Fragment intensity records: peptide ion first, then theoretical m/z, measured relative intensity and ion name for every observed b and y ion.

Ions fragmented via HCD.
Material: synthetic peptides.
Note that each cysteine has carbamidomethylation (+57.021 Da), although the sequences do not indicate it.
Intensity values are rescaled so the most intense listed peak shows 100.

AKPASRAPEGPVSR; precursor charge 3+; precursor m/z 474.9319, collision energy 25
175.119/1 <y1>, 200.139/9 <b2>
229.640/1 <y4^2>, 258.150/1 <y5^2>
262.151/1 <y2>, 297.192/1 <b3>
306.185/1 <b6^2>, 341.703/1 <b7^2>
371.198/1 <y7^2>, 390.230/1 <b8^2>
454.751/1 <b9^2>, 455.261/1 <b5>
458.272/1 <y4>, 483.262/1 <b10^2>
484.767/1 <y9^2>, 515.294/1 <y5>
528.283/1 <y10^2>, 531.788/1 <b11^2>
563.802/2 <y11^2>, 612.328/100 <y12^2>
644.336/1 <y6>, 676.376/1 <y13^2>
741.389/1 <y7>, 812.426/1 <y8>

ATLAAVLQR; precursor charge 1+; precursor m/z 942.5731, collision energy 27
175.119/100 <y1>, 303.178/16 <y2>
428.250/55 <b5>, 527.319/61 <b6>
640.403/27 <b7>, 770.488/20 <y7>

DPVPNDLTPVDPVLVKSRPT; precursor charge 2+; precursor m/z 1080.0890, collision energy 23
213.087/1 <b2>, 312.155/5 <b3>
460.251/3 <y4>, 523.251/2 <b5>
588.346/7 <y5>, 638.278/5 <b6>
687.415/2 <y6>, 751.362/4 <b7>
761.454/2 <y14^2>, 800.499/2 <y7>
852.410/18 <b8>, 924.515/100 <y17^2>
972.033/7 <b18^2>, 974.049/12 <y18^2>
996.620/46 <y9>, 1022.576/99 <y19^2>
1048.531/3 <b10>, 1111.647/3 <y10>
1163.558/23 <b11>, 1307.768/13 <y12>
1408.816/4 <y13>

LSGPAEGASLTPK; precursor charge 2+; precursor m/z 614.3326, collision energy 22
147.113/5 <y1>, 201.123/15 <b2>
244.166/23 <y2>, 258.145/4 <b3>
345.213/11 <y3>, 426.235/3 <b5>
485.764/42 <y10^2>, 514.275/100 <y11^2>
545.329/6 <y5>, 555.277/14 <b6>
557.791/25 <y12^2>, 673.388/32 <y7>
683.336/3 <b8>, 770.368/3 <b9>
802.430/14 <y8>, 873.468/5 <y9>
883.452/4 <b10>, 970.520/6 <y10>
984.500/9 <b11>, 1027.542/13 <y11>
1114.574/4 <y12>

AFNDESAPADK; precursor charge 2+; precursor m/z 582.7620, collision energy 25
147.113/5 <y1>, 219.113/51 <b2>
262.140/6 <y2>, 333.156/11 <b3>
359.174/1 <y7^2>, 416.688/1 <y8^2>
430.230/76 <y4>, 448.183/14 <b4>
473.709/27 <y9^2>, 501.267/23 <y5>
547.243/20 <y10^2>, 577.225/9 <b5>
588.299/57 <y6>, 664.257/4 <b6>
717.341/32 <y7>, 735.294/7 <b7>
832.368/43 <y8>, 903.384/1 <b9>
946.411/100 <y9>, 1018.411/1 <b10>
1093.480/1 <y10>

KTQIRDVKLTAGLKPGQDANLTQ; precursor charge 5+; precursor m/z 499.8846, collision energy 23
147.076/64 <y1>, 248.124/12 <y2>
475.624/1 <b13^3>, 485.296/1 <b8^2>
518.323/3 <b14^3>, 541.838/2 <b9^2>
592.362/2 <b10^2>, 627.880/3 <b11^2>
674.388/16 <b19^3>, 712.403/100 <b20^3>
713.402/22 <y20^3>, 742.421/1 <b6>
750.097/31 <b21^3>, 776.980/3 <b14^2>
1011.079/1 <b19^2>, 1068.100/2 <b20^2>

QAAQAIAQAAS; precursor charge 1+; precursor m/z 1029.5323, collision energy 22
200.103/4 <b2>, 271.140/9 <b3>
376.183/5 <y4>, 399.199/10 <b4>
447.220/7 <y5>, 470.236/34 <b5>
560.304/9 <y6>, 583.320/79 <b6>
631.341/10 <y7>, 654.357/64 <b7>
759.400/9 <y8>, 782.416/61 <b8>
830.437/7 <y9>, 853.453/100 <b9>
924.490/93 <b10>

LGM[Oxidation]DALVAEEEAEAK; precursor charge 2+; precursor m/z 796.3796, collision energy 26
147.113/3 <y1>, 171.113/2 <b2>
218.150/9 <y2>, 318.148/9 <b3>
347.193/6 <y3>, 418.230/8 <y4>
433.175/14 <b4>, 504.212/27 <b5>
547.272/6 <y5>, 617.296/25 <b6>
676.315/11 <y6>, 711.327/4 <y13^2>
716.365/17 <b7>, 739.838/3 <y14^2>
805.357/23 <y7>, 876.395/100 <y8>
916.444/2 <b9>, 975.463/84 <y9>
1045.487/1 <b10>, 1088.547/47 <y10>
1159.584/14 <y11>, 1174.530/1 <b11>
1245.567/1 <b12>, 1274.611/20 <y12>
1374.609/2 <b13>, 1421.646/1 <y13>
1445.646/1 <b14>, 1478.668/3 <y14>